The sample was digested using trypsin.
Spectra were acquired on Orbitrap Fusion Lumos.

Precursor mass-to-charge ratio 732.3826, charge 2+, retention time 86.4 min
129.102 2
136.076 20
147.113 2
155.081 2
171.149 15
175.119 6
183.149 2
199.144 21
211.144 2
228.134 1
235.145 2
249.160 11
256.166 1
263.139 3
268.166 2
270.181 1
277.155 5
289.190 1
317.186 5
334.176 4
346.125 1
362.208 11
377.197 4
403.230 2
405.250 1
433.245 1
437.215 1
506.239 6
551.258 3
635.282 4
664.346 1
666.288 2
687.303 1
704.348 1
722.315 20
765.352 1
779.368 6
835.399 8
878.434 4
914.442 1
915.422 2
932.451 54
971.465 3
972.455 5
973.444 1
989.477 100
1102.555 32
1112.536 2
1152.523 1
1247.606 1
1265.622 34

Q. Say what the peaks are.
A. 175.119 -> y1 +R | 377.197 -> y3 +MA | 506.239 -> y4 +E | 635.282 -> y5 +E | 722.315 -> y6 +S | 835.399 -> y7 +L | 932.451 -> y8 +P | 989.477 -> y9 +G | 1102.555 -> y10 +L | 1265.622 -> y11 +Y | 199.144 -> b2 +VV | 362.208 -> b3 +Y | 914.442 -> y8-H2O | 915.422 -> y8-NH3 | 971.465 -> y9-H2O | 972.455 -> y9-NH3 | 1247.606 -> y11-H2O | 171.149 -> a2 | 155.081 -> int GP | 183.149 -> int PL-CO | 211.144 -> int PL | 235.145 -> int VY-CO | 249.160 -> int YL-CO | 263.139 -> int VY | 268.166 -> int LGP | 277.155 -> int YL | 334.176 -> int YLG | 346.125 -> int SEE | 433.245 -> int VYLG | 687.303 -> int PLSEEM | 136.076 -> immonium Y

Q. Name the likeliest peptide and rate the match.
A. {"VVYLGPLSEEMAR": 0.99}

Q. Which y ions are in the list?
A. y1, y3, y4, y5, y6, y7, y8, y9, y10 and y11.

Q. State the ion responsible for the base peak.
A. m/z 989.477 corresponds to y9, i.e. the last 9 residues (GPLSEEMAR), charge 1+.